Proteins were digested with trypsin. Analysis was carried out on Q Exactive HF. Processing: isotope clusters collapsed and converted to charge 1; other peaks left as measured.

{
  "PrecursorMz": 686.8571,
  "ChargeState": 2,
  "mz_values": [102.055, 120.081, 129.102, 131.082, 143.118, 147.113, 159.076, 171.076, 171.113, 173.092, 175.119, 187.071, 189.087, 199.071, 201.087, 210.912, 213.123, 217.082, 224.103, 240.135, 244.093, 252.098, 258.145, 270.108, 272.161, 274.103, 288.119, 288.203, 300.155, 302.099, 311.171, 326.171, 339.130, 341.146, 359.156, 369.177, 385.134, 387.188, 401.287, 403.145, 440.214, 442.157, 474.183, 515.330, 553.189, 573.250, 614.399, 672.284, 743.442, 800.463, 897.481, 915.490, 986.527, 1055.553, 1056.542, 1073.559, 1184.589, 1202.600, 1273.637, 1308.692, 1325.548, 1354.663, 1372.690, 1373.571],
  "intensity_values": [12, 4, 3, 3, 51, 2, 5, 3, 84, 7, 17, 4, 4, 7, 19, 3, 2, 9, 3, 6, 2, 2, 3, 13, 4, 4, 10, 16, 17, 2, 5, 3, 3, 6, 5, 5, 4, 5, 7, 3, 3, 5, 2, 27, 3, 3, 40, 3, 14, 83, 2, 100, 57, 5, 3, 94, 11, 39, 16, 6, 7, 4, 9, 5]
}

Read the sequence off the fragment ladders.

Precursor neutral mass is 1371.700 Da (m/z 686.8571, charge state 2+).

y ions: C-terminus first, starting mass water plus a proton (19.018):
y1 175.119: +156.101 = R
y2 288.203: +113.084 = L/I
y3 401.287: +113.084 = L/I
y4 515.330: +114.043 = N
y5 614.399: +99.069 = V
y6 743.442: +129.043 = E
y7 800.463: +57.021 = G
y8 915.490: +115.027 = D
y9 986.527: +71.037 = A
y10 1073.559: +87.032 = S
y11 1202.600: +129.041 = E
y12 1273.637: +71.037 = A
From the final y ion to the full peptide (MH+): 99.07 = V

Here is the b series, read from the N-terminus and starting from a proton (1.007):
b2 171.113: +170.106 = perhaps A + V, or G + L/I (order unknown)
b3 300.155: +129.042 = E
b4 387.188: +87.033 = S
b ion 573.250: +186.062 = perhaps W, or A + D, or E + G (order unknown)

The peptide in the match is VAESADGEVNILR, at 1371.699 Da by calculation. These steps cannot tell L from I.

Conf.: 99%
Matched peaks: y8 (915.490) | y10 (1073.559) | b2 (171.113) | y7 (800.463) | y9 (986.527) | a2 (143.118) | y5 (614.399) | y11 (1202.600) | y4 (515.330) | internal-AE (201.087) | b3 (300.155) | y1 (175.119) | y12 (1273.637) | y2 (288.203) | y6 (743.442) | internal-AES-H2O (270.108) | immonium E (102.055) | y11-H2O (1184.589) | internal-AES (288.119) | internal-ES (217.082) | internal-AE-CO (173.092) | internal-ES-H2O (199.071) | y3 (401.287) | b4 (387.188) | internal-SA (159.076) | y10-H2O (1055.553) | internal-AESA (359.156) | b4-H2O (369.177) | internal-ES-CO (189.087) | internal-AD (187.071) | internal-SAD (274.103) | a3 (272.161) | internal-ESAD (403.145) | y10-NH3 (1056.542) | b6 (573.250) | internal-SA-CO (131.082) | b5-H2O (440.214) | internal-DGE (302.099) | y8-H2O (897.481) | internal-ADG (244.093)